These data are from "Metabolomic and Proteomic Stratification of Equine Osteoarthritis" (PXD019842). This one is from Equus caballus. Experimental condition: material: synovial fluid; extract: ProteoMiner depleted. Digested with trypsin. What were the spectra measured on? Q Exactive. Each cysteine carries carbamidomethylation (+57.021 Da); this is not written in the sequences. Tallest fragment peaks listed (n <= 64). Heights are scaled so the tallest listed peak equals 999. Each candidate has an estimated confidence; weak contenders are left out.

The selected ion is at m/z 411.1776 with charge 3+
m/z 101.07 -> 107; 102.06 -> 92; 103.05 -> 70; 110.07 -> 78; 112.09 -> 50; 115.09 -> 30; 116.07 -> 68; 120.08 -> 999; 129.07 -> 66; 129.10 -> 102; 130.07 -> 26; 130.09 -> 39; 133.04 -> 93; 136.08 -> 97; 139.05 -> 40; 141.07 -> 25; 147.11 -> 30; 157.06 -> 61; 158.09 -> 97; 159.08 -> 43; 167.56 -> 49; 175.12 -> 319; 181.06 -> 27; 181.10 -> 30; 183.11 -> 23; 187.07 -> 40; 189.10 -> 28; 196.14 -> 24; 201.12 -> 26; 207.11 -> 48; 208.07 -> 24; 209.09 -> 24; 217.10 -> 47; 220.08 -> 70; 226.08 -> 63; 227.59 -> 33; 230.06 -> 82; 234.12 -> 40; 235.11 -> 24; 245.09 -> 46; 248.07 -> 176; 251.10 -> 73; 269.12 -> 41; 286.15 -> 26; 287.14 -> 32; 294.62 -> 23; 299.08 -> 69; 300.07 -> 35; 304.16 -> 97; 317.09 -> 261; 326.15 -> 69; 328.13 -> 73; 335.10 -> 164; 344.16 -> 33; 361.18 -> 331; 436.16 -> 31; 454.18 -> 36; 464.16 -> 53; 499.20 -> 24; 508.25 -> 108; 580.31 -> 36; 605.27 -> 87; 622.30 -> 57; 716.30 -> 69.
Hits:
1) CSSFQNFGER - 99%
Precursor mass error: +1.8 ppm; Bond coverage: 7 of 9; Source protein: Albumin (ALB, P35747); Species: Equus caballus; Order taken from the database: C1-S2, F4-Q5
Fragment annotation: 175.12 y1, 304.16 y2, 361.18 y3, 181.10 y3^2, 508.25 y4, 622.30 y5, 248.07 b2, 335.10 b3, 158.09 y1-NH3, 286.15 y2-H2O, 287.14 y2-NH3, 344.16 y3-NH3, 605.27 y5-NH3, 230.06 b2-H2O, 317.09 b3-H2O, 464.16 b4-H2O, 133.04 a1, 220.08 a2, 159.08 int(GE-CO), 187.07 int(GE), 207.11 int(SF-CO), 217.10 int(SF-H2O), 235.11 int(SF), 101.07 imm(Q), 102.06 imm(E), 112.09 imm(R-NH3), 120.08 imm(F)